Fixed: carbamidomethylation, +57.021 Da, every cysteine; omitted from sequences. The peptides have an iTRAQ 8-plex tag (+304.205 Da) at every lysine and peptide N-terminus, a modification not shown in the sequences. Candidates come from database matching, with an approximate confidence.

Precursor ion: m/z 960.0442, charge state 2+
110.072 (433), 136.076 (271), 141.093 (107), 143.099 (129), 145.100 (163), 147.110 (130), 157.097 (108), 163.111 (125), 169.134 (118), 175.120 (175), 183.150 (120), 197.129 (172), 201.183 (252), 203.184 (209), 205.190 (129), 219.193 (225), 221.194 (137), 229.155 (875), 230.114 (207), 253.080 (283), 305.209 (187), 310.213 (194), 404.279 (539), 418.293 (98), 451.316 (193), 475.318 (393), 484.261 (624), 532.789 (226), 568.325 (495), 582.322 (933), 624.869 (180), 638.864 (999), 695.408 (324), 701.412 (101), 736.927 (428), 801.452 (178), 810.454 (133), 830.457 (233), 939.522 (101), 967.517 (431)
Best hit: VAPEEHPVLLTEAPL [0.99]
Labelled peaks:
b9 2+: 638.864
b8 2+: 582.322
y2: 229.155
b1: 404.279
immonium H: 110.072
b6: 967.517
b11-H2O 2+: 736.927
b2: 475.318
b10 2+: 695.408
b5: 830.457
b7 2+: 532.789
int PVL: 310.213
b12-H2O 2+: 801.452
int PV: 197.129
b12 2+: 810.454
int PV-CO: 169.134
a6: 939.522
b4: 701.412

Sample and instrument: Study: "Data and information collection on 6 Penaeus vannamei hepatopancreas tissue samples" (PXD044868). The sample was taken from Penaeus vannamei. Experimental condition: material: hepatopancreas; treatment: white spot syndrome virus infection; time: 12 h post infection. Proteins were proteolysed with trypsin. The experiment used Q Exactive HF as its mass spectrometer.